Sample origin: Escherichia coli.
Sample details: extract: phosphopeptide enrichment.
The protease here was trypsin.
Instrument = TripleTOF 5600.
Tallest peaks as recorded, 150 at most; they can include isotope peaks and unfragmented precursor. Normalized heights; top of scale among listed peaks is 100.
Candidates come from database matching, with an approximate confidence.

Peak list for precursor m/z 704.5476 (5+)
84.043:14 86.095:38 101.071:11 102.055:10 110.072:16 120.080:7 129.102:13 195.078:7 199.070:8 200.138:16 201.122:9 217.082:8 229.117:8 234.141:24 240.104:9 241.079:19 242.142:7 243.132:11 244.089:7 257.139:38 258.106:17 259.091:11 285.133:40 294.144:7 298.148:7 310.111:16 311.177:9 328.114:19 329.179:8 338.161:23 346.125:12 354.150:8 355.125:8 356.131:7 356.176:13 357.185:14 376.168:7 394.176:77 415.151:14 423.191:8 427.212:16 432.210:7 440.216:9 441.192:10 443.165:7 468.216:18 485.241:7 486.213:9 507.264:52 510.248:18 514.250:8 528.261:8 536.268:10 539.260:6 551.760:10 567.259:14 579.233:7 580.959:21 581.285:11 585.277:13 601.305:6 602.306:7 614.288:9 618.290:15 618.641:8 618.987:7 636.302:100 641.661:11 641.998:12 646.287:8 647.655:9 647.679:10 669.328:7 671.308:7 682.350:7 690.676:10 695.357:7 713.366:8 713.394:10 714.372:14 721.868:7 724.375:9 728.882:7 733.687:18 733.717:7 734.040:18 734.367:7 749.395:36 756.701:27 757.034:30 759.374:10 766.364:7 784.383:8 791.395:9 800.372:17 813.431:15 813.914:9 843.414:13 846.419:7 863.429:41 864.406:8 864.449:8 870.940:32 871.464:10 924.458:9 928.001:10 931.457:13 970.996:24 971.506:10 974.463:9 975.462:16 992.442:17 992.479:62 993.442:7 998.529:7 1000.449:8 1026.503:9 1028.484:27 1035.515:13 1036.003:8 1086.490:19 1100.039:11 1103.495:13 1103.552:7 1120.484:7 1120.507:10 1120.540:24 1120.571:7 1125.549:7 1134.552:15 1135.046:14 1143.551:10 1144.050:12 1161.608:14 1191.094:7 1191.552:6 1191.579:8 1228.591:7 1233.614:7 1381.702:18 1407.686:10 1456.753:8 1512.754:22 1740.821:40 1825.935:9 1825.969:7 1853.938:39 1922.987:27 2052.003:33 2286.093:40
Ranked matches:
#1 HFAATGKPLFSSHMIDLSEESLQENIEIC[Carbamidomethyl]SK - 0.99
Precursor mass error: +4.5 ppm
Intensity explained: 62%
Bonds covered: 23 of 30
From protein: Fructose-bisphosphate aldolase class 2 (fbaA, P0AB72)
Location: 130-160
Taxon: Escherichia coli
Observed mass: 3517.702 Da
Order not shown by the fragments: H1-F2, P8-H13, S30-K31
Marked peaks: 234.141 y2 +SK | 394.176 y3 +C[Carbamidomethyl] | 507.264 y4 +I | 636.302 y5 +E | 749.395 y6 +I | 863.429 y7 +N | 992.479 y8 +E | 1120.540 y9 +Q | 1233.614 y10 +L | 285.133 b2 +HF | 356.176 b3 +A | 427.212 b4 +A | 528.261 b5 +T | 585.277 b6 +G | 713.366 b7 +K | 357.185 b7 2+ | 1381.702 b13 | 1512.754 b14 +M | 813.431 b15 2+ +I | 1740.821 b16 +D | 870.940 b16 2+ | 580.959 b16 3+ | 1853.938 b17 +L | 618.641 b17 3+ | 970.996 b18 2+ +S | 647.655 b18 3+ | 1035.515 b19 2+ +E | 690.676 b19 3+ | 1100.039 b20 2+ +E | 733.687 b20 3+ | 2286.093 b21 +S | 1143.551 b21 2+ | 129.102 y1-H2O | 376.168 y3-H2O | 618.290 y5-H2O | 846.419 y7-NH3 | 974.463 y8-H2O | 975.462 y8-NH3 | 1103.495 y9-NH3 | 551.760 y9-H2O 2+ | 338.161 b3-H2O | 510.248 b5-H2O | 567.259 b6-H2O | 695.357 b7-H2O | 682.350 b13-H2O 2+ | 1922.987 b18-H2O | 2052.003 b19-H2O | 1026.503 b19-H2O 2+ | 1134.552 b21-H2O 2+ | 1191.094 b22-H2O 2+ | 1191.579 b22-NH3 2+ | 257.139 a2 | 199.070 SE-H2O internal | 201.122 LS internal | 217.082 SE internal | 229.117 ID internal | 259.091 EE internal | 328.114 SEE-H2O internal | 346.125 SEE internal | 84.043 imm(E-H2O) | 86.095 imm(L/I) | 101.071 imm(Q) | 102.055 imm(E) | 110.072 imm(H) | 120.080 imm(F) | 971.506 b18 2+ M+1 | 1135.046 b21-H2O 2+ M+1 | 1144.050 b21 2+ M+1